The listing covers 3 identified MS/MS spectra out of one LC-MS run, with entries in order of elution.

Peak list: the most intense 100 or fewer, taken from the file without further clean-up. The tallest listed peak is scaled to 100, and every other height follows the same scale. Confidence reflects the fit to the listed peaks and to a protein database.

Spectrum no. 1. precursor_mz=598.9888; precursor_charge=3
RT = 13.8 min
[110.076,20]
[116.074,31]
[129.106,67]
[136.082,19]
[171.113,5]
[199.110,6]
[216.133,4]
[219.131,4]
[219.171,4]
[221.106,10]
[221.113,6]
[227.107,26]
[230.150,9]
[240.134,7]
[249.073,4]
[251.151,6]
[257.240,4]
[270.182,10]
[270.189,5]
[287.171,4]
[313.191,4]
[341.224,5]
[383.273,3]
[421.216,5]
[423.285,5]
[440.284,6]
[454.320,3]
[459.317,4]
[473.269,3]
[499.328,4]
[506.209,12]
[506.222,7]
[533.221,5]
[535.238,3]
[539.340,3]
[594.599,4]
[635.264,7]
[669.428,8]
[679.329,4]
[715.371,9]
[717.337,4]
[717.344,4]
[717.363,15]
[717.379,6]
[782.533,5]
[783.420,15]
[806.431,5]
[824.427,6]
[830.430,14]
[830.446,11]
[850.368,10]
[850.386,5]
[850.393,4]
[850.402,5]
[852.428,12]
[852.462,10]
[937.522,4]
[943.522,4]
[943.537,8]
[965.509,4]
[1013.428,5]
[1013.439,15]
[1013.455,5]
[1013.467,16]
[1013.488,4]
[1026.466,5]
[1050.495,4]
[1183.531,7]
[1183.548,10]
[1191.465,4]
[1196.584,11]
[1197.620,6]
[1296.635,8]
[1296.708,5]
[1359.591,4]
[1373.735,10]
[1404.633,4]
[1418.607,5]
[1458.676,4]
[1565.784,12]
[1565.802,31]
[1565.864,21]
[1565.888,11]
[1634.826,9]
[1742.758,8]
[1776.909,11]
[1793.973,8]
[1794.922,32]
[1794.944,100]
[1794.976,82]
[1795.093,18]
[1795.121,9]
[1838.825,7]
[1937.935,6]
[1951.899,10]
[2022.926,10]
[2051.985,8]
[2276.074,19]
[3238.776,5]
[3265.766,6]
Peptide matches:
1) TKGLVLGIYSKEKEDD (confidence 90%)
Theoretical neutral mass: 1793.9411 Da
Error: +1.9 ppm
Fragment annotation: 230.150 -> b2 | 249.073 -> y2 | 287.171 -> b3 | 499.328 -> b5 | 506.209 -> y4 | 635.264 -> y5 | 669.428 -> b7 | 782.533 -> b8 | 783.420 -> y14^2 | 850.386 -> y7 | 1013.439 -> y8 | 1183.548 -> y10 | 1296.635 -> y11 | 1565.802 -> y14 | 1794.944 -> precursor

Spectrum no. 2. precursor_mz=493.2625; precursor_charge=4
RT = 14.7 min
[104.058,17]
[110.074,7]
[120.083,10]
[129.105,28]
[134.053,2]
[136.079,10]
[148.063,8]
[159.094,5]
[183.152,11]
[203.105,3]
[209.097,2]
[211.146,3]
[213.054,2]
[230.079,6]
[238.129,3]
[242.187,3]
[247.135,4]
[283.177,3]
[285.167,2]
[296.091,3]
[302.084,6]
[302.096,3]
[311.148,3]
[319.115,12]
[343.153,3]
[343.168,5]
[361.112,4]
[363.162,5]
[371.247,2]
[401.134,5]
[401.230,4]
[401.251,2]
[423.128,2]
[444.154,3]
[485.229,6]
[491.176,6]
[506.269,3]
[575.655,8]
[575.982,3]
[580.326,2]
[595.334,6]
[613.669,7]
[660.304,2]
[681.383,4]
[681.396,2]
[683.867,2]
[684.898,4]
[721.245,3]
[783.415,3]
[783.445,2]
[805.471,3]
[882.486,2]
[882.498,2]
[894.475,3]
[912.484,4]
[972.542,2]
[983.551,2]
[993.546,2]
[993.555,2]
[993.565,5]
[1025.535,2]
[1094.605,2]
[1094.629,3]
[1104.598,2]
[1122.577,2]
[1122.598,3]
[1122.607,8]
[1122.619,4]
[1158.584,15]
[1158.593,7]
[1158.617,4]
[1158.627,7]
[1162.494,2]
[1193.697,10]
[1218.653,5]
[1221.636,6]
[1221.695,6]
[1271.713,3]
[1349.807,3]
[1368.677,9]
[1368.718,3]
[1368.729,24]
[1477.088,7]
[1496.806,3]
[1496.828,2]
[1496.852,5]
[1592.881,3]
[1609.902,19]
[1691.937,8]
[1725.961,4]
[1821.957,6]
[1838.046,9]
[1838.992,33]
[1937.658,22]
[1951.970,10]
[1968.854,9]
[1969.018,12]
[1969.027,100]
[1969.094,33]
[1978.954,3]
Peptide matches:
1) MNDIKPIWQRPSKEVE (confidence 99%)
Theoretical neutral mass: 1969.0091 Da
Error: +6.0 ppm
Fragment annotation: 148.063 -> y1 | 159.094 -> immonium W | 247.135 -> y2 | 343.168 -> internal NDI | 361.112 -> b3 | 575.655 -> y14^3 | 575.982 -> y14^3 M+1 | 613.669 -> y15^3 | 681.383 -> b11-18^2 | 684.898 -> y11^2 | 805.471 -> y13^2 | 972.542 -> y8 | 1158.593 -> y9 | 1271.713 -> y10 | 1368.729 -> y11 | 1496.828 -> y12 | 1592.881 -> y13-17 | 1609.902 -> y13 | 1821.957 -> y15-17 | 1838.992 -> y15

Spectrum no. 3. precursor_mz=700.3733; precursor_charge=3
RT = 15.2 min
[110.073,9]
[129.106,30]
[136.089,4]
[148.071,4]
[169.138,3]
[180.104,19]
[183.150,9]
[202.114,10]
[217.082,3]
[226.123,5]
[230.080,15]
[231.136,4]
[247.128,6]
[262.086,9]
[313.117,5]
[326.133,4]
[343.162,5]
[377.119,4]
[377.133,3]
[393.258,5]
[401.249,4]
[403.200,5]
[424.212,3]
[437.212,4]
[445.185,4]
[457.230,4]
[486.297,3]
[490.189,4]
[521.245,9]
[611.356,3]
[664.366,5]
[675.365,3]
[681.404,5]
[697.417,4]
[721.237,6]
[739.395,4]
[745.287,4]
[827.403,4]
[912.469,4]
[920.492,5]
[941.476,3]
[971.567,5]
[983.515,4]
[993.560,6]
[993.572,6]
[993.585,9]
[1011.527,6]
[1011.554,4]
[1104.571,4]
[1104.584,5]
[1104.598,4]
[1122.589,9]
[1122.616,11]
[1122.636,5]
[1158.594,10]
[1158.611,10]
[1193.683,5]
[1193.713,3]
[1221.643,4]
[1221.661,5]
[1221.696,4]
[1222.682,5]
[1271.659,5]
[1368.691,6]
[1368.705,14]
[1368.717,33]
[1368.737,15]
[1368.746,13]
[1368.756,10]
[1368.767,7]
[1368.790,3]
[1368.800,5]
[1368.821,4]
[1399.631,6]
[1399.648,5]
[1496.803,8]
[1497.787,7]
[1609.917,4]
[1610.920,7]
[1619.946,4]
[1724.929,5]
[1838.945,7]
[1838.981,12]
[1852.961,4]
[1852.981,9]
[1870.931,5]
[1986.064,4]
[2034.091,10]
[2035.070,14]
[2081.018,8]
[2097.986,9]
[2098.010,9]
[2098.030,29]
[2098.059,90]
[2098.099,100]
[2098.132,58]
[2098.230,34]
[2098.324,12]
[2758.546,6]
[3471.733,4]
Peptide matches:
1) LM[Oxidation]NDIKPIWQRPSKEVE (confidence 90%)
Theoretical neutral mass: 2098.0881 Da
Error: +4.7 ppm
Fragment annotation: 247.128 -> y2 | 490.189 -> b4 | 827.403 -> y7-17 | 941.476 -> b8 | 1158.594 -> y9 | 1271.659 -> y10 | 1368.717 -> y11 | 1496.803 -> y12 | 1497.787 -> y12 M+1 | 1609.917 -> y13 | 1610.920 -> y13 M+1 | 1724.929 -> y14 | 1838.981 -> y15 | 1852.981 -> b15 | 1986.064 -> y16

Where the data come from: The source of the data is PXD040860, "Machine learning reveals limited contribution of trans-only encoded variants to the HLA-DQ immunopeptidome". The sample originates from Homo sapiens. Experimental condition: run type: fraction series; strain: IHW09100; material: HLA-homozygous B lymphoblastoid cells; medium: RPMI with 15% fetal bovine serum and sodium pyruvate; extract: HLA-DQ-bound peptides (SPVL3 antibody affinity eluate); fraction: RP-HPLC fraction 20. The peptides under study were measured in the absence of a protease digestion step. The spectra were recorded on TripleTOF 5600.